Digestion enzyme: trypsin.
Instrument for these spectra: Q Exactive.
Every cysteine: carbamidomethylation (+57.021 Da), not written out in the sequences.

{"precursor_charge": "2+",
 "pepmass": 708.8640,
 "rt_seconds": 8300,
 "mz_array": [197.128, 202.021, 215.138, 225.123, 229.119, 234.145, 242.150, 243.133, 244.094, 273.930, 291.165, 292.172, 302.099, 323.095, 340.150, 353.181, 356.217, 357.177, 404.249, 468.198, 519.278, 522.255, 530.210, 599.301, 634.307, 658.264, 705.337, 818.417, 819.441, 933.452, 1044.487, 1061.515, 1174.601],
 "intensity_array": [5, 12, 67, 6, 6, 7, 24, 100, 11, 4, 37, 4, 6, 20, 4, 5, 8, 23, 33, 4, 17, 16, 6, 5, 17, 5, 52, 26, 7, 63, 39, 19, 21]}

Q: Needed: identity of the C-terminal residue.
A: Lysine, i.e. K.

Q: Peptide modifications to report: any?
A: Modifications to report: none.

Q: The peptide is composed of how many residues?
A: Number of residues: 13.

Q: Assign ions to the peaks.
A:
215.138: a2
225.123: b2-H2O
229.119: internal-DI
234.145: y2
242.150: internal-IQ
243.133: b2
244.094: internal-QD
291.165: y3
302.099: internal-ADD
353.181: y7++
356.217: b3
357.177: internal-IQD
404.249: y4
519.278: y5
522.255: y10-H2O++
599.301: b5
634.307: y6
705.337: y7
818.417: y8
933.452: y9
1044.487: y10-NH3
1061.515: y10
1174.601: y11

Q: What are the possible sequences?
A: LEIQDIADDIGSK
Conf.: very strong
Alternative assignments: none close

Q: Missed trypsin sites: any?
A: Zero missed sites.